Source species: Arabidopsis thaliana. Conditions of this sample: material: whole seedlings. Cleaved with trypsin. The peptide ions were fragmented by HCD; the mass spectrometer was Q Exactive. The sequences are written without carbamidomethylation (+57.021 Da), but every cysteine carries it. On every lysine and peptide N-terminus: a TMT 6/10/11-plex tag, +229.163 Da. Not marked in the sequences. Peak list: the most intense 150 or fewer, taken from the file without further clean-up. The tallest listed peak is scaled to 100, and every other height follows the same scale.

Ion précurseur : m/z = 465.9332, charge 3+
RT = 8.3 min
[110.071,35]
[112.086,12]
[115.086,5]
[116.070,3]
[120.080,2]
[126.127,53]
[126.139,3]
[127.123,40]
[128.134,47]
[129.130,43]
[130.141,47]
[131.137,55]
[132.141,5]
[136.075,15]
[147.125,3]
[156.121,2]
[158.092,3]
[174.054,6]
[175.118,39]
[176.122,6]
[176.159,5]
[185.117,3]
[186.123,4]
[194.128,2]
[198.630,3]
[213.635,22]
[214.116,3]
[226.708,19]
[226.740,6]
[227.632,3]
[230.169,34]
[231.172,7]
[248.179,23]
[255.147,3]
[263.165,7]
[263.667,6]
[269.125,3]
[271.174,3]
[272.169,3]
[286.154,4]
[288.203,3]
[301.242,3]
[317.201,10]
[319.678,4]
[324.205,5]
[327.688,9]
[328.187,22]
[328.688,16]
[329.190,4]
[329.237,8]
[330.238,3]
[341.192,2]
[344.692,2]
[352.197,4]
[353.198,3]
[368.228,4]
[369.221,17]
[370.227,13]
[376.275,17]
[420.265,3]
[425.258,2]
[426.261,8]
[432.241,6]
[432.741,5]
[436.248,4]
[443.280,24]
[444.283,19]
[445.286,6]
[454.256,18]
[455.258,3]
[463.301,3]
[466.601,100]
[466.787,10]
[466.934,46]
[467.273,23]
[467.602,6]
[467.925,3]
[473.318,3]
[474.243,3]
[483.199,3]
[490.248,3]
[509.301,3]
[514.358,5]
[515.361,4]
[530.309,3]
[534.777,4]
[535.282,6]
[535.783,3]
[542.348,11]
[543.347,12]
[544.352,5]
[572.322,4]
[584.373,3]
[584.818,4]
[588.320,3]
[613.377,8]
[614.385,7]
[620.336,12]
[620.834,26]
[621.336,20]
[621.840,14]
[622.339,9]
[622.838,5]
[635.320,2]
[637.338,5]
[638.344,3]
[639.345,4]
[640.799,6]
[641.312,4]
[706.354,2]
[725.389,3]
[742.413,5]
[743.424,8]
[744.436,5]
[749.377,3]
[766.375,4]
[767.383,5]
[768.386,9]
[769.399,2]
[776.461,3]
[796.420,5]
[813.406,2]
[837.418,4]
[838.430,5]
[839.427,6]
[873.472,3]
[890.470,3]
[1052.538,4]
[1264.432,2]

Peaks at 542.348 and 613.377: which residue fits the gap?
Subtraction gives 71.029, which matches the residue mass of alanine (A) (71.037).

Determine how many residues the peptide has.
Residues: 10.

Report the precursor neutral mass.
Applying (m/z − 1.00728) × 3 yields 1394.778 Da.

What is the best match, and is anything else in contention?
  VNVAEERPPR	0.99

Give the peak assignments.
imm(R-NH3) 112.09
reporter ion 126.13
reporter ion 127.12
reporter ion 128.13
reporter ion 129.13
reporter ion 130.14
reporter ion 131.14
reporter ion+i 132.14
y1-NH3 158.09
y1 175.12
y1+i 176.12
y3(2+) 185.12
tag ion 230.17
tag ion+i 231.17
y2-NH3 255.15
y4(2+) 263.17
y2 272.17
a1 301.24
y5(2+) 327.69
b1 329.24
b1+i 330.24
y3-NH3 352.20
y3 369.22
b2-H2O 425.26
b2-NH3 426.26
b2 443.28
a3 514.36
b3 542.35
b4 613.38
y5-NH3 637.34
y5-NH3+i 638.34
b5-NH3 725.39
b5 742.41
y6-NH3 766.38
y7-NH3 837.42

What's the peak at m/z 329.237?
At m/z 329.237: b1, corresponding to the first residue (V), charge 1+.

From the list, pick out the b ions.
b1, b2, b3, b4 and b5.

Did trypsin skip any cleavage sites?
No.